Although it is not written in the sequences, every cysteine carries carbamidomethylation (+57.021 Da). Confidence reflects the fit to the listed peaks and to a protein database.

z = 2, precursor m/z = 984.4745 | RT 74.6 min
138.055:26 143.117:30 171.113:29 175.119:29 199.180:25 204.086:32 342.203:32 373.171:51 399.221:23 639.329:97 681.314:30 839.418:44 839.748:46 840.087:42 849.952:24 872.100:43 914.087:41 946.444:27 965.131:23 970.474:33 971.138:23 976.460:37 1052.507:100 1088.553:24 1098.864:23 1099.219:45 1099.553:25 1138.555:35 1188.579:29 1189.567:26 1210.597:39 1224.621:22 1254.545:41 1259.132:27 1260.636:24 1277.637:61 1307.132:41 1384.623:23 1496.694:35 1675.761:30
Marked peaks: 1052.507 is y9; 1496.694 is y13; 171.113 is b2 +AV; 373.171 is b4 +SD; 143.117 is a2
Proposed sequence: AVSDVLESDPQFGFEEAK
How sure: very likely
Modifications: none; Theoretical neutral mass: 1966.9160 Da; Error: +9.4 ppm; Protein match: 4'-phosphopantetheine phosphatase (Pank4, Q80YV4); Taxon: Mus musculus; Neutral mass: 1966.934 Da; Order not fixed by the main ion series: A1-V2, S3-D4, L6-D9, P10-K18

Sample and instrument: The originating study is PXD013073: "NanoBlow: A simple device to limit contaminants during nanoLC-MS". organism=Mus musculus. Recorded for this sample: material: brain tryptic digest; dose: 100 ng peptide injected. Protease for the digest: trypsin. The mass spectrometer used was Q Exactive, with HCD as the fragmentation method.